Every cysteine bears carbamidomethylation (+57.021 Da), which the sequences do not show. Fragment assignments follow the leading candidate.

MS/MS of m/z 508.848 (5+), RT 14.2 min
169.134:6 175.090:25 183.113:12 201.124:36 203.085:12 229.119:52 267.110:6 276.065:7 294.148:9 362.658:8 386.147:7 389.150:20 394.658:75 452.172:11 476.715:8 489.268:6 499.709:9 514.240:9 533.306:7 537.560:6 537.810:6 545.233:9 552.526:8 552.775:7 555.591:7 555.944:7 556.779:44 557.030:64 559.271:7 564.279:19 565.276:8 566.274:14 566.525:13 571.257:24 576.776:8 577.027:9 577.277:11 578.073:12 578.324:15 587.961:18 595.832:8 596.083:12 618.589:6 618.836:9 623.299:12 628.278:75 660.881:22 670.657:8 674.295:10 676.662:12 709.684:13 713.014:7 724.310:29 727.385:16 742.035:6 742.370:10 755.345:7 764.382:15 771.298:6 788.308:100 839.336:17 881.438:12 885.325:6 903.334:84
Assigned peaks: y5 533.306; y7 +GH 727.385; y9++ +HI 489.268; y15++ 764.382; y17++ +PH 881.438; y17+++ 587.961; y19+++ +EH 676.662; y20+++ +V 709.684; y21+++ +P 742.035; b2 +AM 203.085; a2 175.090; y21+++ isotope 742.370
Ranked matches:
#1 AMNPVEHPHGGGNHQHIGHASTVR (90%)
Modified residues: none
Theoretical neutral mass: 2539.2000 Da
Share of listed intensity explained: 13%
Bond coverage: 9 of 23
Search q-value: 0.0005
Termini: one end was not made by the enzyme
Residues whose order the peaks leave open: A1-M2, E6-H7, P8-H9, G10-Q15, H16-I17, G18-H19, A20-R24

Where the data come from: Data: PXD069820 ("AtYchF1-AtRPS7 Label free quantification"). Source species: Arabidopsis thaliana. The sample was digested using trypsin. Spectra were acquired by HCD fragmentation; the instrument was Orbitrap Fusion Lumos.